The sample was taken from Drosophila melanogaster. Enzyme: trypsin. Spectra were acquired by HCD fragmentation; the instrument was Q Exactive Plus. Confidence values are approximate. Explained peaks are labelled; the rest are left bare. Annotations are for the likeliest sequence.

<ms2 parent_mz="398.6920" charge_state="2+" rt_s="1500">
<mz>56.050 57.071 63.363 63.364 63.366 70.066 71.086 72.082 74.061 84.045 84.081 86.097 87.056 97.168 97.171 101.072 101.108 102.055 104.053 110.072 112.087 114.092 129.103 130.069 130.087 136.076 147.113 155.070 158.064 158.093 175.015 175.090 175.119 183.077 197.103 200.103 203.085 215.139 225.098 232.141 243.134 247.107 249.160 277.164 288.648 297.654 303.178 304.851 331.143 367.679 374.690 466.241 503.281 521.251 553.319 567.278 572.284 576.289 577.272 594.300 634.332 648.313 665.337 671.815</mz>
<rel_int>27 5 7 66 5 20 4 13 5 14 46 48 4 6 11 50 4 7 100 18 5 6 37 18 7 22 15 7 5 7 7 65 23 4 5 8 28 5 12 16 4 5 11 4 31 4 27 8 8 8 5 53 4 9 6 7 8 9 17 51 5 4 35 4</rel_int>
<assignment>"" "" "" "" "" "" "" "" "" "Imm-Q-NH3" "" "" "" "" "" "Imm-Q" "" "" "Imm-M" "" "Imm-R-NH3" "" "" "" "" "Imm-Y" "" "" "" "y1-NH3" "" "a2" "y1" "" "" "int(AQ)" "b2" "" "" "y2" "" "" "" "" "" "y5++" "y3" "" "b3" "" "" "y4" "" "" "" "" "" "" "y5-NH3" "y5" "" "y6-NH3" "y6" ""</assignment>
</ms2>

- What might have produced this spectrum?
  MAQYAGR
Posterior probability: 99%

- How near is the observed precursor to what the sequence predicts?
  The calculated value is m/z 398.6922, and the resulting error is -0.4 ppm.

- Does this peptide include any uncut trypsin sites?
  No site was missed.

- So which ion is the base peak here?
  m/z 104.053 is identified as Imm-M, representing the immonium ion of methionine.

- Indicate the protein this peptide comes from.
  Exosome complex exonuclease RRP44 (Dis3-RA, I1WYH0), residues 855 to 861 (not unique: other genes encoding it, 1).